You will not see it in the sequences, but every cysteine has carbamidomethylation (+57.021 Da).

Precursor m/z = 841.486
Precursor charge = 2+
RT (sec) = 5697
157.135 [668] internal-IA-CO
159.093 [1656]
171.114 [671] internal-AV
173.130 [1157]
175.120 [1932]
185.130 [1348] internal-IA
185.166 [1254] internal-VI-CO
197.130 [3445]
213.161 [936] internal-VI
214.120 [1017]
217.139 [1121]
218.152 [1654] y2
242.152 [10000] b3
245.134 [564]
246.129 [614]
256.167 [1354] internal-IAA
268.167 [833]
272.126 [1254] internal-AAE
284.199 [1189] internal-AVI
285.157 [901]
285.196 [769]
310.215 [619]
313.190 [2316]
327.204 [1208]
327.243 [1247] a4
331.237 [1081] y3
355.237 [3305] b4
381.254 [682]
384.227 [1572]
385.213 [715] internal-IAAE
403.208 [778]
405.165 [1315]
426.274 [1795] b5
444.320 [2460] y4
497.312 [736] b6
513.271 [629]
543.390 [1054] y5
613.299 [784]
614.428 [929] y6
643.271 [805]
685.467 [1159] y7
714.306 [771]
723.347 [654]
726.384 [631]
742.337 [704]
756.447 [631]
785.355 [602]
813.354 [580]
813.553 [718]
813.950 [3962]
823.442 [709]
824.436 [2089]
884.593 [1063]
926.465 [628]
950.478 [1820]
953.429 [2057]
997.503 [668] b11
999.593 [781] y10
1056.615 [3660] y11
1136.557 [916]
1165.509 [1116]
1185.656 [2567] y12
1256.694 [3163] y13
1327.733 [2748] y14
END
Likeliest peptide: AAVIAAEGDAQAAVLLAK - 99%
Modifications: none
Formula: C74H128N20O24
Matched intensity: 52%
Cleavages seen: 12 of 17
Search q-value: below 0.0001
From protein: Prohibitin (692987, Q2F5J2)
Species: Bombyx mori
Precursor neutral mass: 1680.957 Da

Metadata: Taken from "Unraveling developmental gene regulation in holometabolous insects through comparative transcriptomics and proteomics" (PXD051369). Derived from Bombyx mori. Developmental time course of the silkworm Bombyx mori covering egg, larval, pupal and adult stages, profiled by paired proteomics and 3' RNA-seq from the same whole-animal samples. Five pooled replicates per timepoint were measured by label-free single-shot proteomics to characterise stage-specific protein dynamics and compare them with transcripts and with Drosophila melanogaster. Sample details: material: whole animal; time: egg, freshly laid (white); stage: egg. Enzymatic digestion was performed using trypsin. The instrument in this experiment was Orbitrap Exploris 480; ions were fragmented by HCD.